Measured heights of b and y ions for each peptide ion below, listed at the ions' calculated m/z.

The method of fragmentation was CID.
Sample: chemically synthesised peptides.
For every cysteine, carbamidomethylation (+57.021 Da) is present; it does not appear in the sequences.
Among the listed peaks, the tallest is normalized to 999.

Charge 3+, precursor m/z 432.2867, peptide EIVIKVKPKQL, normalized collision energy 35
132.102 -> I=35 y1
243.134 -> I=212 b2
260.160 -> I=59 y2
307.205 -> I=24 y5^2
342.202 -> I=12 b3
356.739 -> I=176 y6^2
388.255 -> I=24 y3
405.776 -> I=82 b7^2
420.787 -> I=999 y7^2
454.302 -> I=47 b8^2
477.329 -> I=411 y8^2
485.308 -> I=364 y4
518.350 -> I=153 b9^2
526.863 -> I=870 y9^2
582.379 -> I=400 b10^2
583.381 -> I=364 b5
613.403 -> I=24 y5
712.472 -> I=35 y6

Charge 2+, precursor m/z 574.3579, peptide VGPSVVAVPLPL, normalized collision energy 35
229.155 -> I=450 y2
341.182 -> I=20 b4
342.239 -> I=30 y3
439.292 -> I=989 y4
440.250 -> I=220 b5
538.360 -> I=310 y5
539.319 -> I=290 b6
609.397 -> I=210 y6
610.356 -> I=220 b7
708.465 -> I=150 y7
709.424 -> I=999 b8
806.477 -> I=30 b9
807.534 -> I=20 y8
894.566 -> I=40 y9
919.561 -> I=709 b10
991.619 -> I=40 y10
1016.614 -> I=30 b11

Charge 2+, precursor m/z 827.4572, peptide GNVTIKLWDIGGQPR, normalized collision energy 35
271.140 -> I=10 b3
272.172 -> I=180 y2
371.696 -> I=50 y7^2
372.188 -> I=20 b4
400.230 -> I=50 y3
457.252 -> I=250 y4
485.272 -> I=110 b5
514.273 -> I=779 y5
570.824 -> I=10 b10^2
585.325 -> I=40 y10^2
599.335 -> I=20 b11^2
613.367 -> I=260 b6
627.357 -> I=549 y6
627.846 -> I=100 b12^2
641.867 -> I=10 y11^2
691.875 -> I=30 b13^2
692.391 -> I=40 y12^2
726.451 -> I=380 b7
740.401 -> I=50 b14^2
742.384 -> I=679 y7
798.946 -> I=100 y14^2
912.530 -> I=330 b8
928.464 -> I=999 y8
1027.557 -> I=290 b9
1041.548 -> I=829 y9
1140.641 -> I=440 b10
1169.643 -> I=300 y10
1197.663 -> I=110 b11
1254.684 -> I=60 b12
1282.727 -> I=10 y11
1382.743 -> I=310 b13
1383.774 -> I=110 y12
1479.795 -> I=20 b14

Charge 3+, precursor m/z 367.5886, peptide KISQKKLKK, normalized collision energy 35
147.113 -> I=87 y1
242.186 -> I=43 b2
258.697 -> I=87 y4^2
357.237 -> I=43 b6^2
430.290 -> I=304 y7^2
477.827 -> I=999 b8^2
486.832 -> I=608 y8^2
585.372 -> I=43 b5

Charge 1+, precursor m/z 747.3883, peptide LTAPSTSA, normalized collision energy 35
278.135 -> I=20 y3
286.176 -> I=20 b3
365.167 -> I=10 y4
462.219 -> I=999 y5
470.261 -> I=30 b5
533.257 -> I=330 y6
571.309 -> I=110 b6
658.341 -> I=100 b7